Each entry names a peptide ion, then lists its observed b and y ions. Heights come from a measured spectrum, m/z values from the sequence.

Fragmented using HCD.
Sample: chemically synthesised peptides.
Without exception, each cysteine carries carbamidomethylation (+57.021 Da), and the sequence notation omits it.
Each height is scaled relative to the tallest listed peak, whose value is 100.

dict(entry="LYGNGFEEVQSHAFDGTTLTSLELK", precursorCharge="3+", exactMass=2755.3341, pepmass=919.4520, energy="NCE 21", peakList={260.197: (4, "y2"), 277.155: (39, "b2"), 334.176: (11, "b3"), 448.219: (9, "b4"), 589.356: (3, "y5"), 652.309: (4, "b6"), 690.403: (8, "y6"), 803.487: (4, "y7"), 847.876: (4, "b15++"), 874.447: (11, "y16++"), 904.535: (8, "y8"), 923.981: (12, "y17++"), 988.502: (13, "y18++"), 1005.583: (3, "y9"), 1009.463: (3, "b9"), 1053.023: (29, "y19++"), 1062.604: (7, "y10"), 1126.558: (13, "y20++"), 1155.068: (24, "y21++"), 1177.631: (5, "y11"), 1212.090: (14, "y22++"), 1240.601: (100, "y23++"), 1249.079: (4, "b23++"), 1322.132: (13, "y24++")})

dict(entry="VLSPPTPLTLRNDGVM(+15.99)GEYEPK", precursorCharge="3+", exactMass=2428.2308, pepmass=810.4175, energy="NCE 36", peakList={147.113: (16, "y1"), 213.160: (28, "b2"), 244.166: (100, "y2"), 300.192: (6, "b3"), 373.208: (3, "y3"), 536.271: (8, "y4"), 665.314: (2, "y5"), 722.336: (5, "y6"), 812.885: (4, "y14++"), 869.427: (3, "y15++"), 917.954: (15, "y16++"), 968.478: (5, "y17++"), 1017.004: (12, "y18++"), 1025.461: (5, "y9"), 1065.530: (4, "y19++")})

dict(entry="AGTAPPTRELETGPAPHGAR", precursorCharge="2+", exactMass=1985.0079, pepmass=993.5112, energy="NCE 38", peakList={175.119: (9, "y1"), 230.114: (8, "b3"), 301.151: (4, "b4"), 303.178: (3, "y3"), 537.289: (9, "y5"), 705.379: (3, "y7"), 843.440: (14, "y16++"), 863.448: (12, "y9"), 992.491: (3, "y10"), 994.532: (100, "b10"), 1105.575: (4, "y11"), 1123.574: (4, "b11")})

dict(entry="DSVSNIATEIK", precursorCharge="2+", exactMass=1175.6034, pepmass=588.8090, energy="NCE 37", peakList={147.113: (26, "y1"), 203.066: (42, "b2"), 260.197: (43, "y2"), 281.166: (1, "y5++"), 302.135: (22, "b3"), 389.167: (5, "b4"), 389.239: (16, "y3"), 490.287: (44, "y4"), 503.210: (3, "b5"), 561.324: (73, "y5"), 616.294: (15, "b6"), 674.408: (30, "y6"), 687.331: (1, "b7"), 788.451: (33, "y7"), 875.483: (100, "y8"), 974.552: (14, "y9"), 1061.584: (3, "y10")})

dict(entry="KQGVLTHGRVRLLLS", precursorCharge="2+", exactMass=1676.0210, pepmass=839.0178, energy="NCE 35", peakList={110.071: (37, "immonium H"), 219.134: (12, "y2"), 257.161: (26, "b2"), 413.251: (15, "b4"), 525.830: (14, "y9++"), 526.335: (12, "b5"), 576.354: (22, "y10++"), 601.403: (14, "y5"), 616.870: (62, "b11++"), 627.382: (16, "b6"), 673.412: (16, "b12++"), 682.430: (15, "y12++"), 700.472: (22, "y6"), 710.941: (36, "y13++"), 729.954: (64, "b13++"), 774.970: (28, "y14++"), 786.496: (100, "b14++"), 913.594: (14, "y8"), 1050.653: (19, "y9"), 1151.701: (13, "y10")})

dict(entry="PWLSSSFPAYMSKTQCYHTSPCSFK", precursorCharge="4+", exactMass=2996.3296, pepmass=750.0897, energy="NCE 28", peakList={147.113: (26, "y1"), 284.139: (81, "b2"), 397.223: (24, "b3"), 638.297: (31, "y5"), 675.627: (10, "y16+++"), 725.329: (14, "y6"), 731.657: (78, "y18+++"), 741.858: (36, "b13++"), 758.343: (15, "b19+++"), 780.680: (12, "y19+++"), 805.388: (19, "b7"), 838.701: (20, "y21+++"), 865.885: (45, "y14++"), 867.712: (35, "y22+++"), 905.406: (55, "y23+++"), 931.405: (42, "y15++"), 973.478: (21, "b9"), 1012.937: (19, "y16++"), 1048.455: (21, "y17++"), 1096.982: (100, "y18++"), 1286.529: (13, "y10"), 1301.064: (12, "y22++")})

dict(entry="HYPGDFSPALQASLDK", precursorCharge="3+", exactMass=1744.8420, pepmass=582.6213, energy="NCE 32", peakList={147.113: (27, "y1"), 262.140: (19, "y2"), 285.619: (2, "b5++"), 301.130: (71, "b2"), 375.224: (9, "y3"), 387.721: (4, "y7++"), 402.669: (17, "b7++"), 451.196: (3, "b8++"), 455.204: (7, "b4"), 462.256: (27, "y4"), 471.766: (100, "y9++"), 486.714: (5, "b9++"), 515.282: (7, "y10++"), 533.293: (51, "y5"), 570.231: (67, "b5"), 661.352: (42, "y6"), 717.299: (65, "b6"), 774.436: (60, "y7"), 804.331: (52, "b7"), 845.473: (45, "y8"), 942.525: (80, "y9"), 972.421: (28, "b9"), 1029.557: (4, "y10"), 1085.505: (4, "b10")})

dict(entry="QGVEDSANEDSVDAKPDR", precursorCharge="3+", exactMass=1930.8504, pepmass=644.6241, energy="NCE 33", peakList={175.119: (33, "y1"), 186.087: (33, "b2"), 285.156: (24, "b3"), 290.146: (4, "y2"), 293.669: (8, "y5++"), 351.182: (10, "y6++"), 387.199: (100, "y3"), 400.717: (7, "y7++"), 414.198: (4, "b4"), 444.233: (17, "y8++"), 501.746: (11, "y9++"), 515.294: (23, "y4"), 566.267: (12, "y10++"), 586.331: (53, "y5"), 616.257: (4, "b6"), 623.289: (34, "y11++"), 658.807: (27, "y12++"), 701.358: (58, "y6"), 702.323: (51, "y13++"), 759.837: (40, "y14++"), 800.426: (16, "y7"), 824.358: (30, "y15++"), 873.892: (7, "y16++"), 887.458: (29, "y8"), 902.403: (8, "y17++"), 1002.485: (26, "y9"), 1131.528: (12, "y10"), 1245.571: (12, "y11")})

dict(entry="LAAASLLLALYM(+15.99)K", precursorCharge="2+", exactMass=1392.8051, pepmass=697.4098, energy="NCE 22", peakList={147.113: (16, "y1"), 185.128: (43, "b2"), 256.166: (43, "b3"), 294.148: (17, "y2"), 327.203: (32, "b4"), 414.235: (17, "b5"), 457.212: (73, "y3"), 527.319: (45, "b6"), 569.831: (1, "y10++"), 570.296: (75, "y4"), 605.349: (17, "y11++"), 640.403: (53, "b7"), 640.868: (2, "y12++"), 641.333: (100, "y5"), 753.487: (41, "b8"), 754.417: (100, "y6"), 824.524: (44, "b9"), 867.501: (96, "y7"), 937.608: (28, "b10"), 980.585: (41, "y8"), 1067.617: (75, "y9"), 1100.671: (8, "b11"), 1138.654: (34, "y10"), 1209.691: (49, "y11"), 1247.707: (10, "b12"), 1280.728: (9, "y12")})

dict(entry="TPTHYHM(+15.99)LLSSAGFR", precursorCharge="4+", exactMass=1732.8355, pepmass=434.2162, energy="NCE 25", peakList={161.597: (2, "y2++"), 175.119: (10, "y1"), 190.108: (6, "y3++"), 199.108: (2, "b2"), 225.627: (7, "y4++"), 269.143: (3, "y5++"), 295.462: (2, "b7+++"), 322.187: (14, "y2"), 333.157: (4, "b8+++"), 369.172: (3, "b6++"), 379.209: (100, "y3"), 399.862: (3, "b10+++"), 442.690: (45, "b7++"), 450.246: (32, "y4"), 499.232: (81, "b8++"), 537.278: (19, "y5"), 555.774: (40, "b9++"), 599.290: (13, "b10++"), 600.278: (2, "b5"), 624.310: (19, "y6"), 642.806: (9, "b11++"), 737.337: (4, "b6"), 884.372: (3, "b7"), 997.456: (2, "b8")})

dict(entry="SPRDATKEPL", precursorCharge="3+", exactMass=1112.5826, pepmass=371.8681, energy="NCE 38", peakList={132.102: (17, "y1"), 171.100: (2, "b3++"), 228.614: (6, "b4++"), 229.155: (100, "y2"), 264.132: (1, "b5++"), 341.193: (12, "b3"), 358.197: (1, "y3"), 378.704: (1, "b7++"), 443.225: (14, "b8++"), 456.220: (29, "b4"), 486.292: (2, "y4"), 527.257: (16, "b5"), 628.305: (19, "b6"), 756.400: (10, "b7")})

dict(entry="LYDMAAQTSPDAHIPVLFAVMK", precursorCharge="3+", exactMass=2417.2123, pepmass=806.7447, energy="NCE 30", peakList={147.113: (19, "y1"), 277.155: (15, "b2"), 278.153: (23, "y2"), 392.182: (73, "b3"), 448.259: (17, "y4"), 595.327: (5, "y5"), 665.296: (5, "b6"), 719.400: (30, "y13++"), 762.916: (22, "y14++"), 813.440: (34, "y15++"), 877.469: (8, "y16++"), 904.532: (100, "y8"), 912.987: (56, "y17++"), 948.506: (36, "y18++"), 1014.026: (21, "y19++"), 1017.617: (18, "y9"), 1071.540: (50, "y20++"), 1153.071: (8, "y21++"), 1154.675: (8, "y10"), 1225.713: (7, "y11"), 1437.792: (22, "y13")})